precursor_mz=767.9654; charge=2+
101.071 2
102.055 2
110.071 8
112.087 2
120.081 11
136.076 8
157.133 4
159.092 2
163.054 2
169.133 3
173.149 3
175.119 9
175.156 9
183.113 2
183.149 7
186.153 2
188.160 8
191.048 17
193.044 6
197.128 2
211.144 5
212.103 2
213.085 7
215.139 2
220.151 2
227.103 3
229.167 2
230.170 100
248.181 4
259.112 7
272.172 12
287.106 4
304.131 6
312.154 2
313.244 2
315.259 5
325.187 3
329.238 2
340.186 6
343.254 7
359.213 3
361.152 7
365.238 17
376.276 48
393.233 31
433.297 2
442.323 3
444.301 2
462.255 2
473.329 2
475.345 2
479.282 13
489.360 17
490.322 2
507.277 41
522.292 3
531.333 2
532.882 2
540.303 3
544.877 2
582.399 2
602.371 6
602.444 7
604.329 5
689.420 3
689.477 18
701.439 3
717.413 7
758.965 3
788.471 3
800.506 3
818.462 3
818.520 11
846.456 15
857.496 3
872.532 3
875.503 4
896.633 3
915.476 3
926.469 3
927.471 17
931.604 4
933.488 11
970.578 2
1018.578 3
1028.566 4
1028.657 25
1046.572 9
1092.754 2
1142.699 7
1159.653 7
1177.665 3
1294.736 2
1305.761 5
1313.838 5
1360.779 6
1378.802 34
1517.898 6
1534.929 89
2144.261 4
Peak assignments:
ion	m/z
y1 +K[+229.1629]	376.276
y2 +I	489.360
y3 +L	602.444
y4 +S	689.477
y5 +E	818.520
y6 +L	931.604
y7 +P	1028.657
y8 +N	1142.699
b1 +[+229.1629]-Y	393.233
b2 +N	507.277
b3 +P	604.329
b4 +L	717.413
b5 +E	846.456
b6 +S	933.488
b7 +L	1046.572
b8 +I	1159.653
y5-H2O	800.506
b6-H2O	915.476
b7-H2O	1028.566
a1	365.238
a2	479.282
a4	689.420
a5	818.462
a7	1018.578
p-H2O(2+)	758.965
p	1534.929
int(NPL)	325.187
int(PLE)	340.186
int(PLESL)	540.303
imm. E	102.055
imm. Y	136.076
cleaved tag	230.170
Putative peptide: [+229.1629]-YNPLESLIK[+229.1629] (confidence 99%)
Molecular formula: C66[13C]8H121N13[15N]2O19
Calculated monoisotopic mass: 1533.9172 Da
Precursor error: -0.6 ppm
Cleavages seen: 8 of 8
Precursor neutral mass: 1533.916 Da

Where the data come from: Sample: Homo sapiens. Experimental condition: material: esophageal biopsy; multiplexed: Barrett's esophagus, paired adjacent normal and non-Barrett's control biopsies. The protease here was trypsin. The data come from Q Exactive HF-X. Multiply charged fragments may be listed at their singly charged m/z, since the data were charge-deconvoluted.